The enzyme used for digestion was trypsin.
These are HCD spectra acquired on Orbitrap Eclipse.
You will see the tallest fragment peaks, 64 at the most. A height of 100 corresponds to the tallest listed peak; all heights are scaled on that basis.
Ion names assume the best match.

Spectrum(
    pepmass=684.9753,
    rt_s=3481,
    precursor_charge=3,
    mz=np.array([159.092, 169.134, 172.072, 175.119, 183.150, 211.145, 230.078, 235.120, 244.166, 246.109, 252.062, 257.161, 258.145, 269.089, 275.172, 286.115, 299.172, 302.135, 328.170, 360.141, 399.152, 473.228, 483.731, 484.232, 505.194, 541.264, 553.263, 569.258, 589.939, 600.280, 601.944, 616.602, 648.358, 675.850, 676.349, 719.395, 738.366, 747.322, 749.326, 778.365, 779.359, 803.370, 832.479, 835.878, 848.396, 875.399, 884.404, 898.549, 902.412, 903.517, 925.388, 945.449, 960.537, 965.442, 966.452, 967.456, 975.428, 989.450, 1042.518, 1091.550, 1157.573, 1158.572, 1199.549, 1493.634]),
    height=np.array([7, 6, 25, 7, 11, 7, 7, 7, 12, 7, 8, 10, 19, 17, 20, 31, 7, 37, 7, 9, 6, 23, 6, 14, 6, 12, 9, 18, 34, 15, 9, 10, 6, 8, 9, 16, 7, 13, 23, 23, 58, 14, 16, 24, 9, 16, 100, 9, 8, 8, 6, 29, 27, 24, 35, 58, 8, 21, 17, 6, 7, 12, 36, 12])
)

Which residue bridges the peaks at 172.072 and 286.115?
The spacing of 114.043 matches asparagine (N), whose residue mass is 114.043.

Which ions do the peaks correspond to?
275.17  y2 +QK
553.26  y4 +YD
779.36  y6 +PE
965.44  y7 +W
1199.55  y9 +PH
600.28  y9(2+)
778.37  y13(2+)
835.88  y14(2+) +N[Deamidated]
884.40  y15(2+) +P
589.94  y15(3+)
172.07  b2 +NG
286.12  b3 +N
257.16  y2-18
258.15  y2-17
875.40  y15-18(2+)
269.09  b3-17
399.15  PN[Deamidated]GE internal
505.19  PEYD internal
569.26  PN[Deamidated]GEGL internal
159.09  Imm-W

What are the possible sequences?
{"NGNPN[Deamidated]GEGLPHWPEYDQK": "secure"}